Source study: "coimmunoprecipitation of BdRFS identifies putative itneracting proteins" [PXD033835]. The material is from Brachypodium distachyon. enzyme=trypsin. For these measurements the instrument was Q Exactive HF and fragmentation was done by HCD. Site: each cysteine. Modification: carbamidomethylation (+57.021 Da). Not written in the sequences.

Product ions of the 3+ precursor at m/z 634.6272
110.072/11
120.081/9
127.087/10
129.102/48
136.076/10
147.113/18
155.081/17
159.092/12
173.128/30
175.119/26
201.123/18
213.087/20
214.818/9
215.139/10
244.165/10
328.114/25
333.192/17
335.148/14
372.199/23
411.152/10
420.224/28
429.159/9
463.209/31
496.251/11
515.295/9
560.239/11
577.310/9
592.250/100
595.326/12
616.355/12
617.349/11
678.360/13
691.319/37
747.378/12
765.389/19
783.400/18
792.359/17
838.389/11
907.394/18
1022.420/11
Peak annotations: 110.072 [Imm-H] | 173.128 [a2] | 175.119 [y1] | 201.123 [b2] | 213.087 [internal PD] | 328.114 [internal PDD] | 335.148 [y2] | 429.159 [internal PDDT] | 463.209 [y3] | 496.251 [b5] | 560.239 [y9²⁺] | 577.310 [b6-H2O] | 592.250 [y4] | 678.360 [b7-H2O] | 691.319 [y5] | 765.389 [b8-H2O] | 783.400 [b8] | 792.359 [y6] | 907.394 [y7] | 1022.420 [y8]
Proposed peptide: TVGHTVTSPDDTVEQCR
Match probability: 0.99
Modified residues: only the fixed ones; Monoisotopic mass: 1900.8585 Da; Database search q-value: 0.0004; From protein: Phosphomannomutase (PMM, C8CK18); Position in protein: 227-243; Neutral mass: 1900.860 Da; Residues the ladder does not order: T1-V2, G3-T5, V6-S8